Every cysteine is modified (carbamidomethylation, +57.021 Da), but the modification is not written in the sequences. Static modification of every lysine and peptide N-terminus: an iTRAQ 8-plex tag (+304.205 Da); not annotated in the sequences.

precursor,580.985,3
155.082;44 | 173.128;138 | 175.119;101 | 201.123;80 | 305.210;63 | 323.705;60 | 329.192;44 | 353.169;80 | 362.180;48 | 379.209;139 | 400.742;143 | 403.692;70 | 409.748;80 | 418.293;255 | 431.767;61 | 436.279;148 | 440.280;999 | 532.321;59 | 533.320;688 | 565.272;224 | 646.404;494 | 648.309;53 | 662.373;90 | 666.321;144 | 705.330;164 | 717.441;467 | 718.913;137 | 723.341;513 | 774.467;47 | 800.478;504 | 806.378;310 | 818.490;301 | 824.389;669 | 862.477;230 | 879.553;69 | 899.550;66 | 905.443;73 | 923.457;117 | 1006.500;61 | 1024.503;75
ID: EVIASIM[Oxidation]NIGSSTV
Confidence: likely
What each peak is: b2 = 533.32 | b3 = 646.40 | b4 = 717.44 | y2-H2O = 201.12 | b6-H2O = 899.55 | cleaved tag = 305.21

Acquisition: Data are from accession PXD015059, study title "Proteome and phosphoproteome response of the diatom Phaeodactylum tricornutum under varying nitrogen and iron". Sample from Phaeodactylum tricornutum. The peptides come from proteins digested with trypsin. Spectra from LTQ Orbitrap Velos.